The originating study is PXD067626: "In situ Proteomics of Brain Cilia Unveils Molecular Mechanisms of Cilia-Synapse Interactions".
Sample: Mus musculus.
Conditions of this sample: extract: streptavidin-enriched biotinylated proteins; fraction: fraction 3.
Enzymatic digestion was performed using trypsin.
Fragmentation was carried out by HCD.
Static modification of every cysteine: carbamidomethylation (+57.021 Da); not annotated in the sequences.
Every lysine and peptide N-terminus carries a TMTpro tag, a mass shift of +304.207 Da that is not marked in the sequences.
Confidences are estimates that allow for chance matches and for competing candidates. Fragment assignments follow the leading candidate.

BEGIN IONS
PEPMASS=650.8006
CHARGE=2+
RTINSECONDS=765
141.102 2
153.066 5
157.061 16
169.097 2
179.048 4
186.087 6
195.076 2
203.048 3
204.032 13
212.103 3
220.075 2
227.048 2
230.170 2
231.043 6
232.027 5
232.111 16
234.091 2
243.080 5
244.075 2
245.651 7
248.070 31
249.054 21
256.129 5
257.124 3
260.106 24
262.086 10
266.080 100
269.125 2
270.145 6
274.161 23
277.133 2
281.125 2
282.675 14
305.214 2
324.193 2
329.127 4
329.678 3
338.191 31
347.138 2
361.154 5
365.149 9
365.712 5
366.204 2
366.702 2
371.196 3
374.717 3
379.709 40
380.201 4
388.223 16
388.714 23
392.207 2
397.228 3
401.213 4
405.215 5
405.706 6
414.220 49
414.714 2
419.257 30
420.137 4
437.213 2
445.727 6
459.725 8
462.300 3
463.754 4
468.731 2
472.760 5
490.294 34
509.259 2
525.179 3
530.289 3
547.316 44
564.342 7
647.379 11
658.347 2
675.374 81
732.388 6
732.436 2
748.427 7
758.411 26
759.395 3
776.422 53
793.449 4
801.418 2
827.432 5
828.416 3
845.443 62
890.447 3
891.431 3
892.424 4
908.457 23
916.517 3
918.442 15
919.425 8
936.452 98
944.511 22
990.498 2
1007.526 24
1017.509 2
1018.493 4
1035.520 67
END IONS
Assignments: y(2) (266.080), y(3) (365.149), y(4) (525.179), b(1) (419.257), b(2) (490.294), b(3) (547.316), b(4) (675.374), b(5) (776.422), b(6) (936.452), b(7) (1035.520), y(2)-H2O (248.070), y(3)-H2O (347.138), b(3)-NH3 (530.289), b(4)-NH3 (658.347), b(5)-H2O (758.411), b(5)-NH3 (759.395), b(6)-H2O (918.442), b(6)-NH3 (919.425), b(7)-H2O (1017.509), b(7)-NH3 (1018.493), a(2) (462.300), a(4) (647.379), a(5) (748.427), a(6) (908.457), a(7) (1007.526), internal GQ (186.087), internal CV-CO (232.111), internal TC-CO (234.091), internal TC-H2O (244.075), internal AGQ (257.124), internal CV (260.106), internal TC (262.086), internal TCV (361.154), internal CVC (420.137), cleaved tag (305.214)
Likeliest peptide: NAGQTCVCS
P(correct): 99%
Mods: only the fixed ones | Formula: C44[13C]7H86N14[15N]2O19S2 | Calculated monoisotopic mass: 1299.5872 Da | Share of listed intensity explained: 59% | Protein match: Succinate-semialdehyde dehydrogenase, mitochondrial (Aldh5a1, Q8BWF0) | Protein positions: 323-331